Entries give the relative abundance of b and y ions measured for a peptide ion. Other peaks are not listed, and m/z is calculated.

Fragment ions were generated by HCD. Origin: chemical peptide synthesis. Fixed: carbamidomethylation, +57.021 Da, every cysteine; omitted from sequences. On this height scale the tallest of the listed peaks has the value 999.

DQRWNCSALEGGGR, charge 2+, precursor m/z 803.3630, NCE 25
175.119 11 y(1)
244.093 6 b(2)
346.183 49 y(4)
400.194 8 b(3)
588.310 6 y(6)
681.820 10 y(12)++
745.849 999 y(13)++
906.410 12 y(9)
1020.453 10 y(10)
1131.500 7 b(9)
1206.532 11 y(11)
1260.543 34 b(10)

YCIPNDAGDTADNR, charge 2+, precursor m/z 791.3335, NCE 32
175.119 22 y(1)
289.162 316 y(2)
324.101 697 b(2)
404.189 23 y(3)
437.185 47 b(3)
475.226 25 y(4)
573.245 182 y(11)++
576.274 196 y(5)
629.787 42 y(12)++
691.301 24 y(6)
748.322 123 y(7)
819.359 202 y(8)
934.386 85 y(9)
1048.429 92 y(10)
1145.482 999 y(11)
1258.566 90 y(12)

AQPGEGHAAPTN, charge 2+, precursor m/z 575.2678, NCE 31
133.061 54 y(1)
200.103 583 b(2)
234.108 18 y(2)
331.161 294 y(3)
402.198 46 y(4)
410.191 33 b(9)++
473.235 10 y(5)
475.720 672 y(10)++
483.220 6 b(5)
610.294 17 y(6)
667.316 27 y(7)
748.337 15 b(8)
796.358 13 y(8)
819.374 92 b(9)
853.380 41 y(9)
950.433 999 y(10)
1017.475 7 b(11)